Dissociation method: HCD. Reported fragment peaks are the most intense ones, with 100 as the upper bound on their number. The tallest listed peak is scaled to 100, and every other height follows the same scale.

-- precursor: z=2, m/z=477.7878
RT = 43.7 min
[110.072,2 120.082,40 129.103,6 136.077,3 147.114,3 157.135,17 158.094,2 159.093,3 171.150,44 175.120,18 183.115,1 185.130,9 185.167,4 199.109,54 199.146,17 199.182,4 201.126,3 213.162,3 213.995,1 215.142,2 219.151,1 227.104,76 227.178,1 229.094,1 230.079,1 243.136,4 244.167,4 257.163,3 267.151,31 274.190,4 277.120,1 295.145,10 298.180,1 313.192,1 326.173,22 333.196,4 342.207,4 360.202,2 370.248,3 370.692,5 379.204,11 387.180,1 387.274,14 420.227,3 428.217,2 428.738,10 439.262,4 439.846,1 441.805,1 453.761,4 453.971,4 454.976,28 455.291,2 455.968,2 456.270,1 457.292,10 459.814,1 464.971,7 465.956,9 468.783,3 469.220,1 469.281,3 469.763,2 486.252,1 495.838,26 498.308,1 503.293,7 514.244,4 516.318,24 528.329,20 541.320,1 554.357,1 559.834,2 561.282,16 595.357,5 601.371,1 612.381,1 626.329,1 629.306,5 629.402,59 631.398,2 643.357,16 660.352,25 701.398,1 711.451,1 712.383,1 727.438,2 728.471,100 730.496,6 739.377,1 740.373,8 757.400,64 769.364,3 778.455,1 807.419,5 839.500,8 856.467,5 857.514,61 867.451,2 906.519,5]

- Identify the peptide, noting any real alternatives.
  1. PEVLELVR: 0.99

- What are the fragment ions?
  728.471  y6
227.104  b2
857.514  y7
629.402  y5
199.109  a2
516.318  y4
326.173  b3
175.120  y1
387.274  y3
839.500  y7-H2O
243.136  internal LE
439.262  b4
342.207  internal EVL
274.190  y2
185.167  internal VL-CO
469.281  precursor-H2O 2+ isotope
213.162  internal VL
257.163  y2-NH3
468.783  precursor-H2O 2+
370.248  y3-NH3
215.142  internal LE-CO
455.291  internal VLEL
158.094  y1-NH3
711.451  y6-NH3
612.381  y5-NH3
498.308  y4-H2O
298.180  a3

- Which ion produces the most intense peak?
  m/z 728.471 = y6; the last 6 residues (VLELVR), charge 1+.

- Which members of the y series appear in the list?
  y1, y2, y3, y4, y5, y6 and y7.

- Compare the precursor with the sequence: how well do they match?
  Error +6.8 ppm vs. calculated m/z 477.7846.

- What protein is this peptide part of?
  Myosin light chain kinase 3 (MYLK3, Q32MK0), residues 91 to 98.